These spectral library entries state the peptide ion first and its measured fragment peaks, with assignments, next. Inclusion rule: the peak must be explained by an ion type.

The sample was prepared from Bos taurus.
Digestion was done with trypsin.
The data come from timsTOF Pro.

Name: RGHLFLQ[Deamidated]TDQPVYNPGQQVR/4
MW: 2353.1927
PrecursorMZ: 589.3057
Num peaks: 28
342.692 155 y6++
351.186 44 b3
399.713 35 y7++
399.875 74 b10+++
402.246 45 y3
427.240 88 b7++
432.224 45 b11+++
464.274 84 b4
477.761 42 b8++
478.265 50 b8++ isotope
481.250 36 y8++
526.278 54 b9-H2O++
530.306 36 y4
535.276 354 b9++
579.302 77 y10++
585.052 42 precursor-NH3++++
587.327 180 y5
599.305 897 b10++
611.345 134 b5
647.833 201 b11++
684.379 999 y6
697.365 95 b12++
724.419 65 b6
798.424 307 y7
853.460 74 b7
944.464 39 y8-NH3
961.486 240 y8
1069.540 80 b9
Reliability: very strong, 98%

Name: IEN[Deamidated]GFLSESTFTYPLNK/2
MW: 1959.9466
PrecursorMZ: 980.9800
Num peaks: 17
358.165 41 b3
449.165 77 EN[Deamidated]GF internal
471.292 999 y4
634.351 145 y5
647.334 161 a6
675.331 275 b6
735.398 38 y6
744.353 47 b7-H2O
859.916 308 y15++
882.463 68 y7
924.439 258 y16++
972.473 253 precursor-NH3++
978.440 46 b9
983.519 56 y8
1199.576 38 y10
1286.630 95 y11
1399.734 60 y12
Reliability: strong, 95%

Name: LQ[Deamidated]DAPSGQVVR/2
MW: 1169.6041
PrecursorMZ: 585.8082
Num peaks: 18
243.136 31 b2
316.117 26 Q[Deamidated]DA internal
358.162 257 b3
371.714 113 y7++
401.203 58 a4
407.233 40 y8++
429.201 168 b4
526.255 12 b5
529.270 27 y10++
558.337 49 y5
576.805 32 precursor-H2O++
645.365 125 y6
742.419 999 y7
813.456 115 y8
897.434 17 b9
928.480 400 y9
1039.508 10 y10-H2O
1057.521 29 y10
Reliability: very strong, 99%

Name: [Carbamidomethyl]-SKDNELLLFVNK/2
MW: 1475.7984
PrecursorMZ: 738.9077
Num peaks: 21
261.155 406 y2
273.157 167 b2
360.227 306 y3
388.182 255 b3
420.214 106 b7-H2O++
490.266 205 y4-NH3
502.225 113 b4
507.293 999 y4
620.377 381 y5
631.266 411 b5
666.878 174 y11++
729.912 257 precursor-H2O++
730.394 832 precursor-NH3++
733.463 526 y6
744.350 239 b6
846.552 377 y7
857.437 142 b7
970.508 506 b8
1089.635 128 y9
1117.598 105 b9
1204.652 275 y10
Reliability: strong, 85%